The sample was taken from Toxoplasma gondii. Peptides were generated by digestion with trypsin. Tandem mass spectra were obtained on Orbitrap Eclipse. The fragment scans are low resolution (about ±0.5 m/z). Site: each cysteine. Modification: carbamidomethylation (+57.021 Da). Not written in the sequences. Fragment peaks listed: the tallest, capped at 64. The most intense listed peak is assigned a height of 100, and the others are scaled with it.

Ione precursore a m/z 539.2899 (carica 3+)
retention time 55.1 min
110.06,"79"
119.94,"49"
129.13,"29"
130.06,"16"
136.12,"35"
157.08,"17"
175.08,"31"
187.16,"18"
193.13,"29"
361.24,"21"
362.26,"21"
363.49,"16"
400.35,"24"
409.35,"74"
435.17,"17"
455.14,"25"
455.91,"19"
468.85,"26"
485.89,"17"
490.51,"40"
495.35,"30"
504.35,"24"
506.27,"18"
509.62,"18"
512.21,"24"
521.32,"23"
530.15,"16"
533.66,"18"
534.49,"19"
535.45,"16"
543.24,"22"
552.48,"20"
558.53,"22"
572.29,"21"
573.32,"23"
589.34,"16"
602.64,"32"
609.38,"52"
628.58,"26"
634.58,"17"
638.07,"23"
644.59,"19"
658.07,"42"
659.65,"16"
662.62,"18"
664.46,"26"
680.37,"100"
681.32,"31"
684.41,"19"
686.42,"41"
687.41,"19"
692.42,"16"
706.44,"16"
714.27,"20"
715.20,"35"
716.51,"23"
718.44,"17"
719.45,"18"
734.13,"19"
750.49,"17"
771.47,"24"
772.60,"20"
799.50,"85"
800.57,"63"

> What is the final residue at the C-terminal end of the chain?
It is arginine (R).

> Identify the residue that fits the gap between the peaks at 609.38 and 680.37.
Spacing 70.99 -> alanine (A), residue mass 71.04.

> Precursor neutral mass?
The m/z less the proton mass (1.00728), all multiplied by 3, is 1614.848 Da.

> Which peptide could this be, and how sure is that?
DREATLLHASSIFR
Reliability: high

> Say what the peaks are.
y6: 680.37
b7: 799.50
imm H: 110.06
y7²⁺: 409.35
y5: 609.38
imm F: 119.94
b6: 686.42
y6+i: 681.32
y1: 175.08
b8²⁺: 468.85
b9²⁺ or y4-H2O: 504.35
b7²⁺ or y7-H2O²⁺: 400.35
b5: 573.32
b6+i: 687.41
precursor-H2O³⁺: 533.66
y3: 435.17

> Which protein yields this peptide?
Centrosome-associated protein CEP250L1 (CEP250L1, S8F3G6), residues 793 to 806.

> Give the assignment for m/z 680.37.
m/z 680.37 is assigned as y6, that is, the last 6 residues (ASSIFR), charge 1+.

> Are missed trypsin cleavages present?
Yes, 1: after R2.